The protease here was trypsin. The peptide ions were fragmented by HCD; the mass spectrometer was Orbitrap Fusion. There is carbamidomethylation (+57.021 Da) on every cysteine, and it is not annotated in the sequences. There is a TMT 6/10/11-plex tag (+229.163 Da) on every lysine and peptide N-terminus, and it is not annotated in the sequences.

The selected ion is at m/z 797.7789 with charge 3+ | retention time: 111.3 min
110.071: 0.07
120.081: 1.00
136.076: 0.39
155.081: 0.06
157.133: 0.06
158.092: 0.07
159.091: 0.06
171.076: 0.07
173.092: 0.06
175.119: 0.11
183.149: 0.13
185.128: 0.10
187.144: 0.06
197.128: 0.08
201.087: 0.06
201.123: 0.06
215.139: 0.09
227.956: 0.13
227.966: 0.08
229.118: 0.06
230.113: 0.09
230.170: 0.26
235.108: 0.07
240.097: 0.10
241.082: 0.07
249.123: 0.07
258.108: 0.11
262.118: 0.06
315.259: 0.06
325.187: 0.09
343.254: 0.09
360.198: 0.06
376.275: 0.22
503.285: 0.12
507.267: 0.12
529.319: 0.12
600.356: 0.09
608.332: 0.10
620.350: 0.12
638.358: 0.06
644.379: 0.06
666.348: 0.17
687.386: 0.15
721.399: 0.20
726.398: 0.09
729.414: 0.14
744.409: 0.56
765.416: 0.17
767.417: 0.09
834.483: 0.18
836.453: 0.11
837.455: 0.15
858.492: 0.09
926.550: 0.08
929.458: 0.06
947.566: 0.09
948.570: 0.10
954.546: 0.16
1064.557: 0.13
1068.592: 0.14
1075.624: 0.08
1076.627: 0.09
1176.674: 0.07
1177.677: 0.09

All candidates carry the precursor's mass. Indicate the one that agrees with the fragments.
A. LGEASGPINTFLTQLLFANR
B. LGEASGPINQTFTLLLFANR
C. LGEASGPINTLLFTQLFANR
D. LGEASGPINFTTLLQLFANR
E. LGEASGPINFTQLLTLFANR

E = LGEASGPINFTQLLTLFANR. Totals of matched b and y ions: 12 for A, 12 for B, 11 for C, 13 for D and 16 for E.

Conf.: confident
Peak assignments: y1 at 175.119, y3 at 360.198, y4 at 507.267, y5 at 620.350, y6 at 721.399, y7 at 834.483, y8 at 947.566, y9 at 1075.624, y10 at 1176.674, b1 at 343.254, b3 at 529.319, b4 at 600.356, b5 at 687.386, b6 at 744.409, b8 at 954.546, b9 at 1068.592, y1-NH3 at 158.092, y13-NH3^2 at 767.417, b6-H2O at 726.398, a1 at 315.259, a8 at 926.550, GP internal at 155.081, EA-CO internal at 173.092, LT-CO internal at 187.144, LT-H2O internal at 197.128, EA internal at 201.087, LT internal at 215.139, TQ internal at 230.113, GEA-H2O internal at 240.097, FT internal at 249.123, GEA internal at 258.108, NF internal at 262.118, PIN internal at 325.187, immonium F at 120.081, tag ion at 230.170, y8+i at 948.570, y9+i at 1076.627, y10+i at 1177.677